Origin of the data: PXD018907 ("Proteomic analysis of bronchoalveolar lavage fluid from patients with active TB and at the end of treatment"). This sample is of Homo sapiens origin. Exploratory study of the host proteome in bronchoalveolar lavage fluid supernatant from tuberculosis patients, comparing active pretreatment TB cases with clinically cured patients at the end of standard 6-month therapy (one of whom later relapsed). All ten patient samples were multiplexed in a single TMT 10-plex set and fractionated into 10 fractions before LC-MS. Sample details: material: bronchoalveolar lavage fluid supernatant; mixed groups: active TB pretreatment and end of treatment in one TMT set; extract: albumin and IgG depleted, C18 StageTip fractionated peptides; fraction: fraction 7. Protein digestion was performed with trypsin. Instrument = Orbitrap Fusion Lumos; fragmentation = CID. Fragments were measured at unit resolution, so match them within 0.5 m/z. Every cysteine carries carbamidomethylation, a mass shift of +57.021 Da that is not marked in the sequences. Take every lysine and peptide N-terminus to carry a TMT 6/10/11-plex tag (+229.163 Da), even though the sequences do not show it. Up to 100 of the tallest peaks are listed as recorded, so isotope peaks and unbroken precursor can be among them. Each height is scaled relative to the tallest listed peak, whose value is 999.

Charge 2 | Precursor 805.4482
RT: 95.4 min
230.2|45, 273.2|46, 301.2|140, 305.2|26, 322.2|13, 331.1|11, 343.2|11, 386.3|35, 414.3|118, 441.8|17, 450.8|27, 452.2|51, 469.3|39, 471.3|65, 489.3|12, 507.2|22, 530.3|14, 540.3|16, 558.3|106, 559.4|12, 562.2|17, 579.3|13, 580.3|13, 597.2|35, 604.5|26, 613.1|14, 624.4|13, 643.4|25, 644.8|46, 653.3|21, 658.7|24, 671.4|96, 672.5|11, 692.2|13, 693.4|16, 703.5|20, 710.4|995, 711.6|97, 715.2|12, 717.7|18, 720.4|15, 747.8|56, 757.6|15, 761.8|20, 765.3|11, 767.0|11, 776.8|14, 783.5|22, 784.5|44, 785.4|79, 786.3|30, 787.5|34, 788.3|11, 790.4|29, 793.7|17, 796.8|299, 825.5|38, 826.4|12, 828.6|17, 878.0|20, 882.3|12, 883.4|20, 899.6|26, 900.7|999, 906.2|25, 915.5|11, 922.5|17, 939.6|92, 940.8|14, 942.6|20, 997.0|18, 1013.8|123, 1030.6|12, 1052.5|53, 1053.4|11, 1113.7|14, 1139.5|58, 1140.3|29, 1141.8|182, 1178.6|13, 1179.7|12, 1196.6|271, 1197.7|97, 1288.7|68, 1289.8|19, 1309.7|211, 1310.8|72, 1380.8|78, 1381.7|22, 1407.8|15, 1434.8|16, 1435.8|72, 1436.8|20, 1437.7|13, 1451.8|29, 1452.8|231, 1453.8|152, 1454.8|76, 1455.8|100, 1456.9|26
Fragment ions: 469.3 y3, 597.2 y4, 710.4 y5, 825.5 y6, 939.6 y7, 1052.5 y8, 1139.5 y9, 1196.6 y10, 1309.7 y11, 301.2 b1, 414.3 b2, 471.3 b3, 558.3 b4, 671.4 b5, 785.4 b6, 900.7 b7, 1013.8 b8, 1141.8 b9, 1288.7 b10, 1435.8 b11, 305.2 y2-NH3, 452.2 y3-NH3, 653.3 b5-H2O, 883.4 b7-NH3, 273.2 a1, 386.3 a2, 643.4 a5, 796.8 prec-H2O^2, 559.4 b4 iso1, 672.5 b5 iso1, 786.3 b6 iso1, 826.4 y6 iso1, 940.8 y7 iso1, 1053.4 y8 iso1, 1140.3 y9 iso1, 1197.7 y10 iso1, 1289.8 b10 iso1, 1310.8 y11 iso1, 1436.8 b11 iso1
Best match: ALGSLNDLQFFR
Posterior probability: 99%
Chemical formula: C71[13C]4H117N18[15N]O20; Backbone bonds with an ion: 11 of 11; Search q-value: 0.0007; Protein match: Zinc-alpha-2-glycoprotein (AZGP1, P25311); Neutral mass: 1608.882 Da; Specificity: one end was not made by the enzyme; Stretches of unproven order: none